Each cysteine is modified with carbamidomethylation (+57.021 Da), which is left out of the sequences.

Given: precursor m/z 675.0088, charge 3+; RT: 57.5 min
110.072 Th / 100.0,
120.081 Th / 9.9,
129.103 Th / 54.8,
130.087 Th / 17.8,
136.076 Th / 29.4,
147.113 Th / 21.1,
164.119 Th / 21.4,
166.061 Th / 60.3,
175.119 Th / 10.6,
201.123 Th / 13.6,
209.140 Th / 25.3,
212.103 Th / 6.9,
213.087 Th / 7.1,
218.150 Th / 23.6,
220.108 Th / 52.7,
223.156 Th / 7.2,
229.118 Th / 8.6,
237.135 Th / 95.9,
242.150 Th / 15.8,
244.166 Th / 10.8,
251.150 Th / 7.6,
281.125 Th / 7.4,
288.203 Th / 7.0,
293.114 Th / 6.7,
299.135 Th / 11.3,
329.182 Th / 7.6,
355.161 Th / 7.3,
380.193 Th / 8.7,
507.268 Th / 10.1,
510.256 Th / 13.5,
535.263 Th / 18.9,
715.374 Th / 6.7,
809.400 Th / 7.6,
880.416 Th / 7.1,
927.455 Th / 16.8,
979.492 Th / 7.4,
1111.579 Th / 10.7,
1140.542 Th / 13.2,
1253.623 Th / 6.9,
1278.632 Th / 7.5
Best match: VHPNSVHICAVAVEYEAK
Conf.: good
Mods: only the fixed ones
Theoretical neutral mass: 2021.9993 Da
Precursor error: +2.6 ppm
Matched intensity: 65%
Bonds covered: 6 of 17
Protein: NADPH--cytochrome P450 reductase (Por, P37040)
Location: 464-481
Organism: Mus musculus
Peaks accounted for: 110.072 imm H | 129.103 y1-H2O | 130.087 y1-NH3 | 136.076 imm Y | 147.113 y1 | 201.123 y2-NH3 | 209.140 a2 | 212.103 int PN | 218.150 y2 | 223.156 int HI-CO | 229.118 int VE | 237.135 b2 | 242.150 int AVA | 251.150 int HI | 281.125 int PNS-H2O | 293.114 int EY | 299.135 int PNS | 329.182 y3-H2O | 507.268 a5 | 510.256 y4 | 535.263 b5 | 809.400 y7

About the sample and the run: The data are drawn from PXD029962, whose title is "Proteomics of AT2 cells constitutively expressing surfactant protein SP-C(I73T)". Biological source: Mus musculus. Experimental condition: strain: C57BL/6J; material: isolated lung alveolar type 2 cells; genotype: wild type (WT/CreERT). The protease here was trypsin. These are HCD spectra acquired on Q Exactive HF.